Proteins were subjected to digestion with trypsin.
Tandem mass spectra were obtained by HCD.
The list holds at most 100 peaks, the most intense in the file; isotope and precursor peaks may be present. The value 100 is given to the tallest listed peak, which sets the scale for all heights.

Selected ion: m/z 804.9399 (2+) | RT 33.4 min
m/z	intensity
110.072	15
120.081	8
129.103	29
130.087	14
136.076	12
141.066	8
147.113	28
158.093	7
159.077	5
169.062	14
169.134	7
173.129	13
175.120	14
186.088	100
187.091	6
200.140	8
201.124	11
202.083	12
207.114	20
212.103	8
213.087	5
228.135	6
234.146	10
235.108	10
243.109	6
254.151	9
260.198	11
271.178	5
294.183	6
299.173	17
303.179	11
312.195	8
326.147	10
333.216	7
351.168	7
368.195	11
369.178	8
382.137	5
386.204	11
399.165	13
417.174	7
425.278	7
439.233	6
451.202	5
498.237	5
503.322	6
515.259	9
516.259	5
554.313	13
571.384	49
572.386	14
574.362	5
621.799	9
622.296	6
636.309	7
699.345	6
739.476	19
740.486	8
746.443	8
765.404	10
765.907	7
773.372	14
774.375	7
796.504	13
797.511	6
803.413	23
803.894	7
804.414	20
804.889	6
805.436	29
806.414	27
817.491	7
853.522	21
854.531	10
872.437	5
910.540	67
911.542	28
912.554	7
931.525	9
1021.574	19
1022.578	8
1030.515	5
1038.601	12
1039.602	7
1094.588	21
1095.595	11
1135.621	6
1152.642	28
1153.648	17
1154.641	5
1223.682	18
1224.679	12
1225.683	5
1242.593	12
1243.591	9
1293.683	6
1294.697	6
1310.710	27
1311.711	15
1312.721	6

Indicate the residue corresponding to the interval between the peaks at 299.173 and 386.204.
For a gap of 87.031, the match is serine (S), with residue mass 87.032.

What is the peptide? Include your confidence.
{"AQVSANQGGGPAPTLIK": "98%"}

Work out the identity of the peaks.
y10 910.540
y5 571.384
y1-H2O 129.103
y12 1152.642
y1 147.113
y10 iso1 911.542
y14 1310.710
y9 853.522
y7 739.476
y11-NH3 1021.574
y13 1223.682
b3 299.173
y12 iso1 1153.648
y14 iso1 1311.711
y5 iso1 572.386
y1-NH3 130.087
y8 796.504
y13 iso1 1224.679
y11 1038.601
y2 260.198
b4 386.204
b4-H2O 368.195
y9 iso1 854.531
y11-NH3 iso1 1022.578
int PTL 312.195
b4-NH3 369.178
y7 iso1 740.486
int GGP 212.103
y10 iso2 912.554
y11 iso1 1039.602
int PTLI 425.278
int QGG 243.109
int PTL-H2O 294.183
y14-NH3 1293.683
y14 iso2 1312.721
y14-NH3 iso1 1294.697
y8 iso1 797.511
y12-NH3 1135.621
b5-H2O 439.233
b7 699.345
a3 271.178
y13 iso2 1225.683
Probable second peptide in the scan: SNNTVYNATAAGIVSK [z=2] - b2 202.083, y2 234.146, y3 333.216, b4 417.174, y5 503.322, y6 574.362, y8 746.443, y10 931.525, y11 1094.588